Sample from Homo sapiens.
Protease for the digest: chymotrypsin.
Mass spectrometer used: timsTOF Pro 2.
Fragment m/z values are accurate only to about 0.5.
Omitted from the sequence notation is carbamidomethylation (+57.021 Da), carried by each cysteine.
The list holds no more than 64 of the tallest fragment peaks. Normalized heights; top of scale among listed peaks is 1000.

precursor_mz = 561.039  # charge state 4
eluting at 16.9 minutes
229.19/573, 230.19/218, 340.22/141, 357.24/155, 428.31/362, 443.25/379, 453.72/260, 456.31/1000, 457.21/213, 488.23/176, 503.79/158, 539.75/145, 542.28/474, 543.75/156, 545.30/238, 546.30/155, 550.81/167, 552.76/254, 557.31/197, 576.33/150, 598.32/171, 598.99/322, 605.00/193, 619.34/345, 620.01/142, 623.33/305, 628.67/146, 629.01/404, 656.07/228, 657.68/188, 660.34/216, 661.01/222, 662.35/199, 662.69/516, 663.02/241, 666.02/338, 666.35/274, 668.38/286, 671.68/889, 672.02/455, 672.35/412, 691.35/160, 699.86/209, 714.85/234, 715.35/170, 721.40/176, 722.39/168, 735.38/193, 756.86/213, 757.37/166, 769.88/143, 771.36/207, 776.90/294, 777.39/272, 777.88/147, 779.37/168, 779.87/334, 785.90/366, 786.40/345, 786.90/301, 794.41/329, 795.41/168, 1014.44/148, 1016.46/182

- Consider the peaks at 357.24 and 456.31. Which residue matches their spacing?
  The gap is 99.07, which matches valine (V), residue mass 99.07.

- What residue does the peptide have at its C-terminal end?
  Leucine or isoleucine, i.e. L/I.

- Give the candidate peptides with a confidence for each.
  KDLVPDNSKTADNATKNAEPL [0.99]

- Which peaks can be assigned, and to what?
  m/z 229.19: y2
m/z 340.22: b3-NH3 or y3-H2O
m/z 357.24: b3
m/z 456.31: b4
m/z 457.21: b4 isotope
m/z 629.01: b18+++ or y18+++
m/z 668.38: b6
m/z 672.02: b19+++
m/z 699.86: b13++
m/z 735.38: b14++
m/z 785.90: b15++

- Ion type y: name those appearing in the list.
  y2.

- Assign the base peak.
  That peak, m/z 456.31, is b4: the first 4 residues (KDLV), charge 1+.